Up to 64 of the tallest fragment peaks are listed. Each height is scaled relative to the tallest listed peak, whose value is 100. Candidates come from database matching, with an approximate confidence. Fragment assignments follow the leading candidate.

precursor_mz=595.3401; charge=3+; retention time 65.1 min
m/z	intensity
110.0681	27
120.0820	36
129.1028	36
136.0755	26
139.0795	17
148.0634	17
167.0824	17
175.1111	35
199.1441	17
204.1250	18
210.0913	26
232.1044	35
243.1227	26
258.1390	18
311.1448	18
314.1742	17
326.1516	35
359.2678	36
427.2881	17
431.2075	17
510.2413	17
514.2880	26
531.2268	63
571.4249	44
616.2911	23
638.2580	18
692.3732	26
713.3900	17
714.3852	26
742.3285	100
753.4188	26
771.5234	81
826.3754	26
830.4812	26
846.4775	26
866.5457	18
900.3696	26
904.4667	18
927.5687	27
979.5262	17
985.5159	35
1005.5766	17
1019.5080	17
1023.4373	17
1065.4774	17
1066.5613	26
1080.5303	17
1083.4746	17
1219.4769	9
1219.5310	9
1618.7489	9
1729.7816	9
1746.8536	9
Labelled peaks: y3 +IVK (359.2678) | y5 +LV (571.4249) | y7 +SL (771.5234) | b4 (531.2268) | b6 +PN (742.3285) | b13++ (713.3900) | y1-H2O (129.1028) | b10-NH3 (1083.4746)
Best hit: C[+57.0215]VRDPNTGLSLLVIVK 0.90
PTMs: carbamidomethylation on C1
Formula: C78H138N22O23S
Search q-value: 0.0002
Residues whose order the peaks leave open: C1-D4, P5-N6, T7-L9, S10-L11, L12-V13, I14-K16

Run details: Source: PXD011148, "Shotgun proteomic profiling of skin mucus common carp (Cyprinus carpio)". Taxonomy: Cyprinus carpio. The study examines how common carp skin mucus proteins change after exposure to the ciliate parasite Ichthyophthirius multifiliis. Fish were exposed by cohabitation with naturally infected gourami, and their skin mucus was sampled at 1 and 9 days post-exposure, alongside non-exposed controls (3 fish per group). Recorded for this sample: material: skin mucus; treatment: Ichthyophthirius multifiliis exposure by cohabitation; time: 9 days post-exposure; group: exposed 9 days. Peptides were generated by digestion with trypsin. Instrument used: TripleTOF 5600.